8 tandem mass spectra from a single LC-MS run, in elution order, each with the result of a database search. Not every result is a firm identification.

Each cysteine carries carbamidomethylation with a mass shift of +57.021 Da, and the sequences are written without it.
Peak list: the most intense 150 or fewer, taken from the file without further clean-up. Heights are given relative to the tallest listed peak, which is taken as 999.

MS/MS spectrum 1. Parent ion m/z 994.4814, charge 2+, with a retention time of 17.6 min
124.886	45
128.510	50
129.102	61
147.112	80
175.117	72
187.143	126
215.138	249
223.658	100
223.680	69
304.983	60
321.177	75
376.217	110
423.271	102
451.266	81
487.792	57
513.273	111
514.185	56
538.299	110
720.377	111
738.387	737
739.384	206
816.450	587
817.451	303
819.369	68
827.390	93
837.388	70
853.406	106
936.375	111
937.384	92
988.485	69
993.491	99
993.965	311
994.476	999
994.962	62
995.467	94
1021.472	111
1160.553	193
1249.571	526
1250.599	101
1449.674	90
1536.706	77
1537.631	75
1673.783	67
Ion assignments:
147.112 → y1
376.217 → y4
513.273 → y5
738.387 → y7
853.406 → y8
1449.674 → y14
1536.706 → y15
1673.783 → y16
837.388 → y16++
215.138 → b2
451.266 → b4
538.299 → b5
827.390 → b8
1021.472 → b10
1249.571 → b12
129.102 → y1-H2O
720.377 → y7-H2O
187.143 → a2
423.271 → a4
Top candidate: TLVHSSSDGHIDPQHTAGK isolated at M+1
Confidence in the match: confident, 99%
Cleavages seen: 11 of 18; Neutral mass: 1986.948 Da (M+1 peak)

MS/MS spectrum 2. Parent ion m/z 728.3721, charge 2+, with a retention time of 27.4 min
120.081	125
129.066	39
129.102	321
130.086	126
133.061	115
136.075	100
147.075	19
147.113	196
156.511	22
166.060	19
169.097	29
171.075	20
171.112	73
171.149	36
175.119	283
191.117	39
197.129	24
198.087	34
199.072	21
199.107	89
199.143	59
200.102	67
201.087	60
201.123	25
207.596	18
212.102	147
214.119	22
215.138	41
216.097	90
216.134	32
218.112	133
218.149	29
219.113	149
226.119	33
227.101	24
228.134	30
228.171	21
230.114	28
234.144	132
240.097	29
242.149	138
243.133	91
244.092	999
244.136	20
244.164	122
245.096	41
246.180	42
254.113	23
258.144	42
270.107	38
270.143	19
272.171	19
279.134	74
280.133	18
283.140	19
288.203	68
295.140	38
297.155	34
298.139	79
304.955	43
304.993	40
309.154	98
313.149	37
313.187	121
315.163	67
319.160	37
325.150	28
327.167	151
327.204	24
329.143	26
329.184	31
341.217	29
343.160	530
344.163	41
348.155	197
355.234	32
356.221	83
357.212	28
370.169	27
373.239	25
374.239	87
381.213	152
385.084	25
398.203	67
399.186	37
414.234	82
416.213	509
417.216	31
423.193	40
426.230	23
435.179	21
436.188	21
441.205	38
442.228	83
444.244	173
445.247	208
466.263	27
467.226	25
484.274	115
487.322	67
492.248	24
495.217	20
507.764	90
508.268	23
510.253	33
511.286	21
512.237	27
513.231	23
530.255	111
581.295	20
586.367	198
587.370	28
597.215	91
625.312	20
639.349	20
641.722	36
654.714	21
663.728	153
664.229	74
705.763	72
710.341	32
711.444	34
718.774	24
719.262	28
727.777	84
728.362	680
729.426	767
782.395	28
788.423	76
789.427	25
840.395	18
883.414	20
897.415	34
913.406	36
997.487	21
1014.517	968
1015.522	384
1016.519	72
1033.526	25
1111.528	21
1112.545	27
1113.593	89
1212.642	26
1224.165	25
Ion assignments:
175.119 → y1
586.367 → y5
788.423 → y7
1014.517 → y9
507.764 → y9++
1113.593 → y10
244.092 → b2
343.160 → b3
442.228 → b4
997.487 → y9-NH3
325.150 → b3-H2O
216.097 → a2
315.163 → a3
414.234 → a4
327.204 → int(QVV)
399.186 → int(DSPV)
245.096 → b2 13C
344.163 → b3 13C
508.268 → y9++ 13C
587.370 → y5 13C
789.427 → y7 13C
1015.522 → y9 13C
1016.519 → y9 13C2
Top candidate: N(deam)QVVPESDSPVKR
Confidence in the match: fairly confident, 95%
Close rivals: NQ(deam)VVPESDSPVKR - doubtful, 5%
Cleavages seen: 6 of 12; Neutral mass: 1454.730 Da

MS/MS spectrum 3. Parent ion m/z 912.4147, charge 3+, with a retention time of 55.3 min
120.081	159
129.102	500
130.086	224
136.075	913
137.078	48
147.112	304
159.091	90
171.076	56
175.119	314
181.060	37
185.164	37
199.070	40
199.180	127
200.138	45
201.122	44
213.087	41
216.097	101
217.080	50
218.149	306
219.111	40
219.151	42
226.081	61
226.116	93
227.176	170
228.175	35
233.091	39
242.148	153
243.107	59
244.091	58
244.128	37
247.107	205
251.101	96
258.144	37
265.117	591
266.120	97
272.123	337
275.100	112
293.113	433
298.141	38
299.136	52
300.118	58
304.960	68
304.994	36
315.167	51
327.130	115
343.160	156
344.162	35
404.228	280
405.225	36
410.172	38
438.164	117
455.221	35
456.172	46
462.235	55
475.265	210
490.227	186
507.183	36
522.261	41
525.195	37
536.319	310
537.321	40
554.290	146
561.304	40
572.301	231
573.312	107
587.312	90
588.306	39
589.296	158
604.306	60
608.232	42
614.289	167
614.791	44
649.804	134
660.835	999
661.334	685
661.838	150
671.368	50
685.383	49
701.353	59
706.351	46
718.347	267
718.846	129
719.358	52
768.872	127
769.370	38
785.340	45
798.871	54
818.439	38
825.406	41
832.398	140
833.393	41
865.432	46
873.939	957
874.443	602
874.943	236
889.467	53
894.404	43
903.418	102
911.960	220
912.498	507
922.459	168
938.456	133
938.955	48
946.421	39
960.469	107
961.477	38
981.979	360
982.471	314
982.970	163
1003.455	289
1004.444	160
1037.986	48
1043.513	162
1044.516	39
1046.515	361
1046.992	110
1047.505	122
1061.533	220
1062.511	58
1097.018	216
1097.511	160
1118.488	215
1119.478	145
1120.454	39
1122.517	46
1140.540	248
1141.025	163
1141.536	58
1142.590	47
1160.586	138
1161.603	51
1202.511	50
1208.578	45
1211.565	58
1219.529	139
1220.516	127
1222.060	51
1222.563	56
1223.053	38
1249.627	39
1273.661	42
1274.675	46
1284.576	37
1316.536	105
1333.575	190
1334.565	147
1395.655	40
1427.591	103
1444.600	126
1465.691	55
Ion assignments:
175.119 → y1
536.319 → y4
825.406 → y7
922.459 → y8
660.835 → y12++
718.347 → y13++
768.872 → y14++
873.939 → y16++
938.456 → y17++
981.979 → y18++
1097.018 → y20++
1140.540 → y21++
293.113 → b2
456.172 → b3
1061.533 → y9-NH3
865.432 → y16-NH3++
1037.986 → y19-NH3++
275.100 → b2-H2O
438.164 → b3-H2O
525.195 → b4-H2O
265.117 → a2
199.070 → int(ES-H2O)
217.080 → int(ES)
233.091 → int(YS-H2O)
243.107 → int(GGQ)
251.101 → int(YS)
272.123 → int(PSS)
120.081 → imm F
136.075 → imm Y
137.078 → imm Y 13C
266.120 → a2 13C
537.321 → y4 13C
661.334 → y12++ 13C
661.838 → y12++ 13C2
718.846 → y13++ 13C
769.370 → y14++ 13C
874.443 → y16++ 13C
874.943 → y16++ 13C2
938.955 → y17++ 13C
1097.511 → y20++ 13C
Top candidate: EYYSTESEPLTN(deam)GGQRPSSDTFLR
Confidence in the match: confident, 99%
Cleavages seen: 13 of 23; Neutral mass: 2734.222 Da

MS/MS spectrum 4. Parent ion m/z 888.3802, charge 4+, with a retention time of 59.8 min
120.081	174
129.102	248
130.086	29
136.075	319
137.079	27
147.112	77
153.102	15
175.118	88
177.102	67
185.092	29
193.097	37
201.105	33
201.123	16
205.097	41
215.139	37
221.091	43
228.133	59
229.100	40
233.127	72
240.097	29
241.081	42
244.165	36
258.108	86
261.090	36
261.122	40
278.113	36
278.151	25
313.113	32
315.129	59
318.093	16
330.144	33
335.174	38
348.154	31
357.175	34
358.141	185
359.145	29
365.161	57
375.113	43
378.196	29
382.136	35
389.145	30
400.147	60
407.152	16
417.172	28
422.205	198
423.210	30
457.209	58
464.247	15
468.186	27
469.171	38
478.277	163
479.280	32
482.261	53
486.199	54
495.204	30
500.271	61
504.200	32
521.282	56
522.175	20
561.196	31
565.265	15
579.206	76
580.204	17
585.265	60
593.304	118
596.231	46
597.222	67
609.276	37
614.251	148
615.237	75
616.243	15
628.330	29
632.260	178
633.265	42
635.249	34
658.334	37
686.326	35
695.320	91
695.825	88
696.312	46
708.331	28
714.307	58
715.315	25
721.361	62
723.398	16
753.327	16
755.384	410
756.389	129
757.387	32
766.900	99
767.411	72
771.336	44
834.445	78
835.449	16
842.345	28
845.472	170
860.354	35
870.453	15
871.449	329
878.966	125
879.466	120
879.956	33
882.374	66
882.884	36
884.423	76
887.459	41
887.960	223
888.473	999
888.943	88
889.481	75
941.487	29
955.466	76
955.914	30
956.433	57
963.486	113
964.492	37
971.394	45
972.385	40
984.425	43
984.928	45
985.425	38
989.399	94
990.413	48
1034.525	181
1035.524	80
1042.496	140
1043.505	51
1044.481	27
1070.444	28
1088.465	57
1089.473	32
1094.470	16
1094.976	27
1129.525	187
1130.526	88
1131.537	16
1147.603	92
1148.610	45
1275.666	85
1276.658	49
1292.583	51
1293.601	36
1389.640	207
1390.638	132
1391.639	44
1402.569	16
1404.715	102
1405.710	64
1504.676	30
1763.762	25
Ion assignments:
147.112 → y1
278.151 → y2
335.174 → y3
422.205 → y4
521.282 → y5
658.334 → y6
755.384 → y7
378.196 → y7++
884.423 → y8
955.466 → y9
1042.496 → y10
1129.525 → y11
565.265 → y11++
1292.583 → y12
1389.640 → y13
695.320 → y13++
1504.676 → y14
1763.762 → y17
882.374 → y17++
955.914 → y18++
984.425 → y19++
1094.470 → y21++
330.144 → b4
417.172 → b5
504.200 → b6
632.260 → b7
129.102 → y1-H2O
130.086 → y1-NH3
261.122 → y2-NH3
686.326 → y13-H2O++
313.113 → b4-NH3
400.147 → b5-NH3
486.199 → b6-H2O
614.251 → b7-H2O
615.237 → b7-NH3
177.102 → int(GF-CO)
193.097 → int(GY-CO)
205.097 → int(GF)
221.091 → int(GY)
228.133 → int(VQ)
240.097 → int(QE-H2O)
258.108 → int(QE)
278.113 → int(GYG)
315.129 → int(QEG)
318.093 → int(SDD)
348.154 → int(PYS)
357.175 → int(EVQ)
375.113 → int(GSDD)
407.152 → int(EGYG)
609.276 → int(PHVSGM)
120.081 → imm F
136.075 → imm Y
137.079 → imm Y 13C
423.210 → y4 13C
616.243 → b7-NH3 13C
633.265 → b7 13C
695.825 → y13++ 13C
756.389 → y7 13C
757.387 → y7 13C2
984.928 → y19++ 13C
985.425 → y19++ 13C2
1043.505 → y10 13C
1094.976 → y21++ 13C
1130.526 → y11 13C
1131.537 → y11 13C2
1390.638 → y13 13C
1391.639 → y13 13C2
Top candidate: QGSGSSQPM(ox)EVQEGYGFGSDDPYSSAEPHVSGMK isolated at M+2
Confidence in the match: fairly confident, 85%
Cleavages seen: 22 of 33; Neutral mass: 3549.492 Da (M+2 peak)

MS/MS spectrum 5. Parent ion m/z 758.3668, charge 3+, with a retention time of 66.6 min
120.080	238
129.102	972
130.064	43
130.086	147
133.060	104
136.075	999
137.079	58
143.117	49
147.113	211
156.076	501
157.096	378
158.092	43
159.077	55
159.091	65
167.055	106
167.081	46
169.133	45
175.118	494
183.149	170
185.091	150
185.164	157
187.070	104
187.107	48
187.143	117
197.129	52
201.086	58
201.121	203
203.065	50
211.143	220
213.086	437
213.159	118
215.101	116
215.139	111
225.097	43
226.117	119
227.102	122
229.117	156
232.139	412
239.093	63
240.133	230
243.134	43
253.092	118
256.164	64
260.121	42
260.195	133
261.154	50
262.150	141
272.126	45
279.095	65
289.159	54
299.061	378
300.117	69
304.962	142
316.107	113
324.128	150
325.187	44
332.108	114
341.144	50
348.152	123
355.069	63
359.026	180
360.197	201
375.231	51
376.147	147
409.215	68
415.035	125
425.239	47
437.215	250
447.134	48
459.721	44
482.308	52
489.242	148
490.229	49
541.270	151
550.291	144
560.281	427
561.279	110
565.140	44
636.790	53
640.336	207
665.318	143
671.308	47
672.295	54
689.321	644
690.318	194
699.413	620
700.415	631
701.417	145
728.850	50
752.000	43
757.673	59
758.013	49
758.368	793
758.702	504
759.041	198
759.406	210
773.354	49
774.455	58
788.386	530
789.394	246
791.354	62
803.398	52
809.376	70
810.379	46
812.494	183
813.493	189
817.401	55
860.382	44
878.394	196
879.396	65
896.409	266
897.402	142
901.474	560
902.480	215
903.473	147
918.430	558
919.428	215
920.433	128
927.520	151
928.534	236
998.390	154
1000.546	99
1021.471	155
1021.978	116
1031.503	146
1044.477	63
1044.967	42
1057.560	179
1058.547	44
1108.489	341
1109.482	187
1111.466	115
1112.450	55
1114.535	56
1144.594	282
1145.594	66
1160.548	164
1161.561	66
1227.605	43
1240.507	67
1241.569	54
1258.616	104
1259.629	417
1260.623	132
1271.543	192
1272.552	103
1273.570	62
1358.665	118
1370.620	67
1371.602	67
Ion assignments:
175.118 → y1
289.159 → y2
360.197 → y3
489.242 → y4
560.281 → y5
689.321 → y6
788.386 → y7
901.474 → y8
1000.546 → y9
253.092 → b2
324.128 → b3
437.215 → b4
550.291 → b5
665.318 → b6
809.376 → b8
896.409 → b9
1108.489 → b11
1271.543 → b12
1370.620 → b13
158.092 → y1-NH3
272.126 → y5-NH3++
671.308 → y6-H2O
672.295 → y6-NH3
1358.665 → y12-NH3
791.354 → b8-H2O
878.394 → b9-H2O
225.097 → a2
409.215 → a4
300.117 → int(SPD)
376.147 → int(PDY)
136.075 → imm Y
137.079 → imm Y 13C
561.279 → y5 13C
690.318 → y6 13C
789.394 → y7 13C
810.379 → b8 13C
879.396 → b9-H2O 13C
902.480 → y8 13C
1272.552 → b12 13C
Top candidate: HDAIIDGSSPDYVLVEAEANR isolated at M+2
Confidence in the match: confident, 99%
Cleavages seen: 17 of 20; Neutral mass: 2272.079 Da (M+2 peak)

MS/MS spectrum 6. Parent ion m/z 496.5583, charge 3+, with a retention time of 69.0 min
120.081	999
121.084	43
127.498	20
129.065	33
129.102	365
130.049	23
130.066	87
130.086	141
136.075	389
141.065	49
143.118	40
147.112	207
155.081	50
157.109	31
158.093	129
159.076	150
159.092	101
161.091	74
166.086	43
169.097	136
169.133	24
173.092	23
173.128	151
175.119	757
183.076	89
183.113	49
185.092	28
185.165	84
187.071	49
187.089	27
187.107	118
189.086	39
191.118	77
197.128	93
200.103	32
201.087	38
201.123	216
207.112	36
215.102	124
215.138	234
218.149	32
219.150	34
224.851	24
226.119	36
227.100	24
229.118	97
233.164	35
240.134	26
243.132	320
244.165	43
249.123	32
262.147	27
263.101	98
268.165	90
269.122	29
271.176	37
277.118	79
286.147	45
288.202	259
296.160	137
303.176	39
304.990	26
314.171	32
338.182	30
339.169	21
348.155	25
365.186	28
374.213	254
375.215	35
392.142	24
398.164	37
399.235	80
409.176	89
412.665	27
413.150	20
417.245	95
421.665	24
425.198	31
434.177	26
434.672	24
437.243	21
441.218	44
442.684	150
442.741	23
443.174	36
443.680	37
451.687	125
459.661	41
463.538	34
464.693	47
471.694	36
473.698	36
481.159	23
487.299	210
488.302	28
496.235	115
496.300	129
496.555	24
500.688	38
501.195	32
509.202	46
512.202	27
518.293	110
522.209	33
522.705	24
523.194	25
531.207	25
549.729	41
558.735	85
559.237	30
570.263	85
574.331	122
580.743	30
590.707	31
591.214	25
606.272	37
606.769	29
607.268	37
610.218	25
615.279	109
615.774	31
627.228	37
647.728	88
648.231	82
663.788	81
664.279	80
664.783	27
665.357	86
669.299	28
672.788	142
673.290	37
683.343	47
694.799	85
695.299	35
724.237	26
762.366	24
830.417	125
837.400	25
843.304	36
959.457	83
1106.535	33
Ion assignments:
175.119 → y1
288.202 → y2
417.245 → y3
518.293 → y4
665.357 → y5
473.698 → y7++
531.207 → y8++
580.743 → y9++
694.799 → y11++
463.538 → y11+++
215.102 → b2
157.109 → y1-H2O
158.093 → y1-NH3
271.176 → y2-NH3
399.235 → y3-H2O
762.366 → y6-NH3
464.693 → y7-H2O++
522.209 → y8-H2O++
187.107 → a2
496.555 → precursor+++
120.081 → imm F
121.084 → imm F 13C
695.299 → y11++ 13C
Top candidate: VDLVDENFTELR + a calcium ion in place of two protons (+37.947 Da) (site open)
Confidence in the match: fairly confident, 90%
Neutral mass: 1486.653 Da

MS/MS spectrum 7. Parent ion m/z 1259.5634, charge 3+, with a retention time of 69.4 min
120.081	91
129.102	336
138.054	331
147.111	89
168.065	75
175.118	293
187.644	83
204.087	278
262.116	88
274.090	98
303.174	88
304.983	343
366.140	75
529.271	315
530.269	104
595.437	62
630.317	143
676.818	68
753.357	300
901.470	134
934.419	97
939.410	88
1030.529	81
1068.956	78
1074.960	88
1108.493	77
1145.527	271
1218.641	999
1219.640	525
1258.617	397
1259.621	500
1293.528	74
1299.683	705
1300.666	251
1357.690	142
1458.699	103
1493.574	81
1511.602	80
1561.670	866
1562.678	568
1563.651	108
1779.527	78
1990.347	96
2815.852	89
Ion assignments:
175.118 → y1
303.174 → y2
529.271 → y4
630.317 → y5
901.470 → y8
1145.527 → y10
1357.690 → y12
934.419 → b8
Top candidate: MKSEESNKENSSEMDYLENATVIDESALTPEQR isolated at M+2
Confidence in the match: tentative, 55%
Close rivals: MKSEESNKENSSEMDYLEN(deam)ATVIDESALTPEQR isolated at M+1 - doubtful, 15%; MKSEESNKEN(deam)SSEMDYLENATVIDESALTPEQR isolated at M+1 - doubtful, 15%; MKSEESN(deam)KENSSEMDYLENATVIDESALTPEQR isolated at M+1 - doubtful, 5%
Neutral mass: 3775.668 Da (M+2 peak)

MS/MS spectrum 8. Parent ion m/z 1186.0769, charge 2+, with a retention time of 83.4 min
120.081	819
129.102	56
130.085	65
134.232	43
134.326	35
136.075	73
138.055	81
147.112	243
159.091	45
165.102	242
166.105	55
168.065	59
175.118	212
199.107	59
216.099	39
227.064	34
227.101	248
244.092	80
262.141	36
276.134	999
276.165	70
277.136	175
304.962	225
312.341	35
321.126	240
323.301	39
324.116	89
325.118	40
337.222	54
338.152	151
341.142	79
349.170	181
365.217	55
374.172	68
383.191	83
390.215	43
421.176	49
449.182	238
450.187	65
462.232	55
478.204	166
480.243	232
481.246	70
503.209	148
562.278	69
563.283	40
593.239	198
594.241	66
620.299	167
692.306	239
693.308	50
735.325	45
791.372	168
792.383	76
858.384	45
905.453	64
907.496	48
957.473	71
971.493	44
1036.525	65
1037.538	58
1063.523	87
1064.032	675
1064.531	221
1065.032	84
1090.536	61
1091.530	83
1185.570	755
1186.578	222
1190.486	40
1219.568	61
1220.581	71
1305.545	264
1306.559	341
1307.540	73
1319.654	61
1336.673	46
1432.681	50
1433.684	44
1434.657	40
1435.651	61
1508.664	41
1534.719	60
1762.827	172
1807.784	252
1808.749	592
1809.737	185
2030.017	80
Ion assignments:
147.112 → y1
262.141 → y2
349.170 → y3
593.239 → y5
692.306 → y6
791.372 → y7
1090.536 → y9
1219.568 → y10
1534.719 → y13
1762.827 → y15
1064.032 → y19++
244.092 → b2
341.142 → b3
129.102 → y1-H2O
130.085 → y1-NH3
227.064 → b2-NH3
324.116 → b3-NH3
216.099 → a2
1185.570 → precursor++
365.217 → int(PPGI)
383.191 → int(PGID)
480.243 → int(PPGID)
159.091 → imm W
325.118 → b3-NH3 13C
481.246 → int(PPGID) 13C
594.241 → y5 13C
693.308 → y6 13C
1064.531 → y19++ 13C
1065.032 → y19++ 13C2
1091.530 → y9 13C
1220.581 → y10 13C
Top candidate: QDPPGIDLTN(deam)VEWLVVDESDK isolated at M+1
Confidence in the match: tentative, 55%
Close rivals: QDPPGIDLTNVEWLVVDESDK isolated at M+2 - doubtful, 35%
Neutral mass: 2370.139 Da (M+1 peak)

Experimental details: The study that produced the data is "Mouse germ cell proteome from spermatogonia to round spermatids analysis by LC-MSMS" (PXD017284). This one is from Mus musculus. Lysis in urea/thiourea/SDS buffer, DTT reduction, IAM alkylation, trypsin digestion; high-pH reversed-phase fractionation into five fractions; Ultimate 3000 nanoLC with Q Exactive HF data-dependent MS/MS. The sample: material: male germ cells; fraction: fraction 1. Peptides were produced with trypsin as the protease. Instrument and fragmentation method: Q Exactive HF, HCD.